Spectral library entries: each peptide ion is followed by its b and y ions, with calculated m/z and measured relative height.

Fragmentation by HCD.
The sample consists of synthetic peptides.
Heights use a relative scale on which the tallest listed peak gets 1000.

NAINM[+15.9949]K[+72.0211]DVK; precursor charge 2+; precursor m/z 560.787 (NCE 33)
147.113,36 y1
186.087,810 b2
299.171,422 b3
822.403,1000 y6
935.487,219 y7
1006.524,157 y8

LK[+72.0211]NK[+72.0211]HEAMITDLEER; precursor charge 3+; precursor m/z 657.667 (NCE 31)
175.119,1000 y1
304.162,128 y2
314.207,140 b2
381.685,39 y6++
383.216,51 b5++
428.250,215 b3
433.204,28 y3
438.227,154 y7++
447.738,119 b6++
483.256,441 b7++
503.747,32 y8++
546.288,334 y4
548.776,47 b8++
605.318,25 b9++
628.366,160 b4
661.315,134 y5
762.363,521 y6
829.396,195 y13++
834.419,90 b13++
875.447,45 y7
894.468,7 b6
929.454,41 y14++
965.505,108 b7
1006.487,85 y8
1077.525,208 y9
1096.546,276 b8
1206.567,36 y10

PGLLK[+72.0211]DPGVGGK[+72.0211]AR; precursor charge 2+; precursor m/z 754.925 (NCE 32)
155.081,254 b2
175.119,115 y1
246.156,24 y2
268.166,367 b3
358.706,4 y7++
381.250,111 b4
407.233,17 y8++
446.272,5 y3
503.294,22 y4
560.315,104 y5
564.804,8 y10++
581.366,155 b5
621.346,15 y11++
632.351,27 b12++
659.383,24 y6
677.888,5 y12++
696.393,378 b6
706.399,3 y13++
716.405,37 y7
793.445,2 b7
813.458,1000 y8
850.467,15 b8
928.485,265 y9
949.535,26 b9
1006.557,6 b10
1128.601,178 y10
1241.685,97 y11
1263.694,5 b12
1354.769,4 y12
1411.790,31 y13

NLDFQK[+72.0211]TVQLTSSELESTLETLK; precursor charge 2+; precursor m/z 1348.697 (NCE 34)
147.113,158 y1
228.134,1000 b2
260.197,99 y2
343.161,740 b3
361.245,251 y3
490.230,285 b4
490.287,359 y4
603.371,280 y5
618.288,208 b5
704.419,241 y6
791.451,661 y7
818.404,245 b6
919.452,125 b7
920.494,364 y8
1018.520,72 b8
1033.578,256 y9
1162.620,120 y10
1249.652,216 y11
1336.684,419 y12
1437.732,632 y13
1550.816,374 y14
1678.875,368 y15
1777.943,132 y16
1878.991,257 y17

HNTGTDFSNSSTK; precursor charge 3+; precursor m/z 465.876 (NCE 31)
147.113,727 y1
177.082,39 b3++
205.593,64 b4++
211.616,34 y4++
248.160,245 y2
252.109,414 b2
256.117,15 b5++
268.637,32 y5++
312.153,49 y6++
335.193,210 y3
353.157,124 b3
385.688,158 y7++
410.178,262 b4
422.225,470 y4
511.226,70 b5
531.218,58 b10++
536.267,412 y5
623.299,1000 y6
626.253,821 b6
770.368,170 y7
773.321,212 b7
885.395,46 y8

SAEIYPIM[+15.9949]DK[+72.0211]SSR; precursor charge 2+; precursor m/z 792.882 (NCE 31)
159.076,466 b2
175.119,288 y1
262.151,32 y2
288.119,1000 b3
349.183,28 y3
401.203,345 b4
462.726,12 y7++
511.253,297 y8++
549.299,114 y4
592.784,187 y9++
618.794,11 b10++
649.326,9 y10++
661.319,5 b6
664.326,48 y5
774.403,150 b7
811.361,86 y6
924.445,59 y7
1021.498,734 y8
1036.466,44 b9
1184.562,311 y9
1297.646,37 y10
1323.614,41 b11
1426.688,14 y11

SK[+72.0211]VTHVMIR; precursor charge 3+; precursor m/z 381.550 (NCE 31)
175.119,474 y1
194.116,12 b3++
259.660,68 y4++
288.155,307 b2
288.203,173 y2
313.169,102 b5++
328.189,1000 y5++
362.703,18 b6++
378.713,805 y6++
387.224,131 b3
419.243,755 y3
428.247,565 y7++
488.271,91 b4
518.312,856 y4
528.305,335 y8++
625.330,112 b5
655.371,293 y5
724.399,7 b6
756.419,200 y6
855.439,16 b7
855.487,6 y7

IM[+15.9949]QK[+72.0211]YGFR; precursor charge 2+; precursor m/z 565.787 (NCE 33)
175.119,133 y1
261.127,190 b2
322.187,49 y2
371.698,10 y5++
379.209,254 y3
389.185,45 b3
435.727,13 y6++
509.245,95 y7++
542.272,463 y4
589.301,31 b4
742.388,381 y5
870.447,1000 y6
1017.482,181 y7

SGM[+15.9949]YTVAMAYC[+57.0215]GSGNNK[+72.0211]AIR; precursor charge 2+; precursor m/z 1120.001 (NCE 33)
175.119,867 y1
288.203,403 y2
292.096,424 b3
559.356,274 y4
844.464,307 y7
931.496,343 y8
988.517,1000 y9

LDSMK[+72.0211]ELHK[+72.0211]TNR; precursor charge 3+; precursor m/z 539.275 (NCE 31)
175.119,818 y1
229.118,678 b2
289.162,176 y2
316.150,283 b3
364.196,134 y5++
390.210,117 y3
420.738,68 y6++
485.259,122 y7++
585.317,308 y8++
590.326,303 y4
647.307,110 b5
650.838,173 y9++
694.354,1000 y10++
727.385,458 y5
751.867,517 y11++
776.349,35 b6
840.469,308 y6
969.511,221 y7
1169.627,74 y8
1300.668,11 y9

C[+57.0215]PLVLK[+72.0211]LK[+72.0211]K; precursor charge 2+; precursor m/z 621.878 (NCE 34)
147.113,287 y1
347.229,539 y2
387.260,49 y5++
460.313,379 y3
541.863,244 y8++
660.429,474 y4
773.513,1000 y5
872.582,749 y6
985.666,407 y7
1082.718,109 y8

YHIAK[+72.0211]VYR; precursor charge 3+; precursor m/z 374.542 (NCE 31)
169.595,22 y2++
175.119,355 y1
207.610,2 b3++
219.129,42 y3++
301.130,598 b2
319.187,49 y4++
338.182,1000 y2
343.187,56 b5++
354.706,19 y5++
392.721,2 b6++
414.214,445 b3
437.251,831 y3
479.777,21 y7++
485.251,285 b4
637.367,75 y4
685.367,161 b5
708.404,24 y5
784.435,14 b6
821.488,2 y6